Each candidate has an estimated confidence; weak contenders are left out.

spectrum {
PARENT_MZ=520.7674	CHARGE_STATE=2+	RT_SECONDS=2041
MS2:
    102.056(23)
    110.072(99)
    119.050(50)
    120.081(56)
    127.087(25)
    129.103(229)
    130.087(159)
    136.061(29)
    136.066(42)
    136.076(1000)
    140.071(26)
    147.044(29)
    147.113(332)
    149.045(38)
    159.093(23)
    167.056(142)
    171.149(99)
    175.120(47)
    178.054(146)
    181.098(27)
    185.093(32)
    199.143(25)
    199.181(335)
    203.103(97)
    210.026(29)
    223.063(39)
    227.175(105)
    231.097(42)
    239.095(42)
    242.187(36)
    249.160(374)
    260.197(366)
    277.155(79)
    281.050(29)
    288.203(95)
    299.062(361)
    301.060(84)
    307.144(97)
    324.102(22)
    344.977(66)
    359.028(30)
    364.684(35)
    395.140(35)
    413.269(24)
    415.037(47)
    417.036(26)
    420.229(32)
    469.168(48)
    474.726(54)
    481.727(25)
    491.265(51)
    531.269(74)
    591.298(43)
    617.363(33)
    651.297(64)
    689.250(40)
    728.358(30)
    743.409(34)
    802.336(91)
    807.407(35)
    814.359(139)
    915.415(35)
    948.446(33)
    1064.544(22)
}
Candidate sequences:
1. LLYC(+57.02)ALC(+57.02)K [99%]
PTMs: carbamidomethylation on C4 and carbamidomethylation on C7
Monoisotopic mass: 1039.5195 Da
Mass error: +0.8 ppm
Backbone bonds with an ion: 6 of 7
Order taken from the database: none
Peak annotations: y1-H2O 129.103, y1-NH3 130.087, Imm-Y 136.076, y1 147.113, a2 199.181, b2 227.175, y2 307.144, int YC(+57.02)A 395.140, y3 420.229, y4 491.265, y5 651.297, y6 814.359

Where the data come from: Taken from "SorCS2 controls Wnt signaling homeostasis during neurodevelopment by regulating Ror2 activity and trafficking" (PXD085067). Organism: Mus musculus. Digestion of the proteins employed trypsin.